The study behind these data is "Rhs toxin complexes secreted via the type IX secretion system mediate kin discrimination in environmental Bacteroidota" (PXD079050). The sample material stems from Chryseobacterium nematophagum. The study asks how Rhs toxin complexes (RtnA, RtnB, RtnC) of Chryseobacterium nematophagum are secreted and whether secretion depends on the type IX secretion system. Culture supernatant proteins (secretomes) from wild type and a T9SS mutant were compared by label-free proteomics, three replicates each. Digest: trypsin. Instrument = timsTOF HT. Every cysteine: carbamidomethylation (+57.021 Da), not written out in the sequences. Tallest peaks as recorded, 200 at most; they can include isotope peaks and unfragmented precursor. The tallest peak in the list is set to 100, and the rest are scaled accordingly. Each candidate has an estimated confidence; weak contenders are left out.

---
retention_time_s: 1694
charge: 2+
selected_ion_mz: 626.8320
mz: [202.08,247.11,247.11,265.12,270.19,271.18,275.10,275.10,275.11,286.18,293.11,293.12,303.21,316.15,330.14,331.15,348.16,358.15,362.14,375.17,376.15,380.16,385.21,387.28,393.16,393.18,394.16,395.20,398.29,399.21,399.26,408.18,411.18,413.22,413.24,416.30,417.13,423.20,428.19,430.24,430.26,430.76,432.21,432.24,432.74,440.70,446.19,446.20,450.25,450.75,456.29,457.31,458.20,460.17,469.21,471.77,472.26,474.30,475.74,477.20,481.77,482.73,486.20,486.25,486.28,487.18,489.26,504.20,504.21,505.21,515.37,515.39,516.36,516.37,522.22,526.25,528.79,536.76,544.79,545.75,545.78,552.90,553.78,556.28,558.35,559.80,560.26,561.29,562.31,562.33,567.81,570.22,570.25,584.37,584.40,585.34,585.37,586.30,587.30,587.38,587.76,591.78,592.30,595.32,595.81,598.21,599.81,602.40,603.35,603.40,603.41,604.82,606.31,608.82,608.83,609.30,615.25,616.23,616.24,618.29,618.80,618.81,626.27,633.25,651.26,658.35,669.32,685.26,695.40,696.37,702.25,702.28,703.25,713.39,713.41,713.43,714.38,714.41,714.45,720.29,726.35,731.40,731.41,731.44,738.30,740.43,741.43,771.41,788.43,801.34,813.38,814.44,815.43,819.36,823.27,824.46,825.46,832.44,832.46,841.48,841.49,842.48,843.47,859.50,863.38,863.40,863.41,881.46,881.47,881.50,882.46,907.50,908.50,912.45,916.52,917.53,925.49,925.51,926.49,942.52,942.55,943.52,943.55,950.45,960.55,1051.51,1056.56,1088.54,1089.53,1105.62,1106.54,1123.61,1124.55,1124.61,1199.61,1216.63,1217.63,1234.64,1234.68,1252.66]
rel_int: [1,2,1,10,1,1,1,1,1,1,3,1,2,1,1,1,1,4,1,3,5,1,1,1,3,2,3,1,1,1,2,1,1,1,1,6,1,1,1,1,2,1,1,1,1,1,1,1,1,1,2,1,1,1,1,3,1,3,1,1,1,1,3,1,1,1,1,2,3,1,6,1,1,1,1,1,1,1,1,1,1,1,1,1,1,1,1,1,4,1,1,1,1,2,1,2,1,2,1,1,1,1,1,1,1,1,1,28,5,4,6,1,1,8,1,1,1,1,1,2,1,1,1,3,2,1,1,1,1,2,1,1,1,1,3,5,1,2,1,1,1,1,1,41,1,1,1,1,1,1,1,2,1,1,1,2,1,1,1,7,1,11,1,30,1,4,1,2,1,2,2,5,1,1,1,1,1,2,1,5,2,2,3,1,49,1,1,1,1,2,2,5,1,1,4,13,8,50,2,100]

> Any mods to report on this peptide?
No, there is none to report.

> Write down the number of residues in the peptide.
10 residues.

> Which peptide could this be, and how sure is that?
EYTQESVLRK
Est. probability: 99%

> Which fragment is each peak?
a2: 265.12
b2-H2O: 275.10
y2-NH3: 286.18
b2: 293.11
y2: 303.21
ESV internal: 316.15
YTQ-H2O internal: 375.17
b3-H2O: 376.15
YTQ internal: 393.18
y3-H2O: 398.29
y3-NH3: 399.26
y3: 416.30
y7^2: 430.26
y7^2+i: 430.76
TQES internal: 446.19
SVLR internal: 456.29
y8-H2O^2: 471.77
y8-NH3^2: 472.26
b4-H2O: 504.21
b4-H2O+i: 505.21
y4: 515.37
y4+i: 516.37
b4: 522.22
b9^2: 553.78
y9^2: 562.31
y5-H2O: 584.40
y5: 602.40
y5+i: 603.41
b5-H2O: 633.25
b5: 651.26
y6-H2O: 713.43
b6-H2O: 720.29
y6: 731.44
b6: 738.30
b7-H2O: 819.36
y7-H2O: 841.48
y7-NH3: 842.48
y7: 859.50
y8-H2O: 942.55
b8: 950.45
y8: 960.55
b9-H2O: 1088.54
b9-NH3: 1089.53
y9-H2O: 1105.62
b9: 1106.54
y9: 1123.61
y9+i: 1124.61
parent: 1252.66

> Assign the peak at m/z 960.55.
m/z 960.55 represents y8, namely the last 8 residues (TQESVLRK), charge 1+.